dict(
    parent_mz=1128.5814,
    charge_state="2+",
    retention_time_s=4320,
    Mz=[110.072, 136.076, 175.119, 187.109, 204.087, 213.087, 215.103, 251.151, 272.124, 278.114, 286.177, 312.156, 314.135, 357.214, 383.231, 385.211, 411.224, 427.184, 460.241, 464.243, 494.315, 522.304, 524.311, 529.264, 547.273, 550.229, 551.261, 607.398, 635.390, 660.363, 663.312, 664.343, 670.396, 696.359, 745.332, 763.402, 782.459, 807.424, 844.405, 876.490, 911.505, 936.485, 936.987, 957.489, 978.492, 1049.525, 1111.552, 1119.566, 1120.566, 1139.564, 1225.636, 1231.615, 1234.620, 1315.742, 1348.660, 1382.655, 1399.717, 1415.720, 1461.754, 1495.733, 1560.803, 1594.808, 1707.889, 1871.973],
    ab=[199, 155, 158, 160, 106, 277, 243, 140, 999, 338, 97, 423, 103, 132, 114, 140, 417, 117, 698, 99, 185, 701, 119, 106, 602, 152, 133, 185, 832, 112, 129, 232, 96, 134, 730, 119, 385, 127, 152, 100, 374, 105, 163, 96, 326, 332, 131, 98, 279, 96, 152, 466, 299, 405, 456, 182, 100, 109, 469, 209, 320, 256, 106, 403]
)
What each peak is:
a2 187.109
b2 215.103
b3 272.124
internal-PDV 312.156
internal-PSE 314.135
a4 357.214
b4 385.211
internal-PDVV 411.224
y4 460.241
b5-H2O 464.243
internal-PDVVI 524.311
y5-H2O 529.264
y5 547.273
y6 660.363
b7 696.359
y7 807.424
y18++ 936.485
y18++ iso1 936.987
y9 978.492
y10 1049.525
parent-H2O++ 1119.566
y11 1120.566
y12 1234.620
y13 1348.660
y14 1461.754
y15 1560.803
y18 1871.973
Candidates:
1. DVGLPDVVINNAAGNFISPSEK [very high]
Chemical formula: C99H158N26O34 | Mass error: +2.2 ppm | Intensity explained: 48% | Bond coverage: 14 of 21 | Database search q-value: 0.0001 | Source protein: 2,4-dienoyl-CoA reductase [(3E)-enoyl-CoA-producing], mitochondrial (decr1, A0A8M1N0E2) | Position in protein: 132-153 | Organism: Danio rerio | Neutral mass: 2255.148 Da

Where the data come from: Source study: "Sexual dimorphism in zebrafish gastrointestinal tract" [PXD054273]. Sample organism: Danio rerio. The sample: material: gastrointestinal tract. Digestion: trypsin. Run on Q Exactive HF, fragmented with HCD.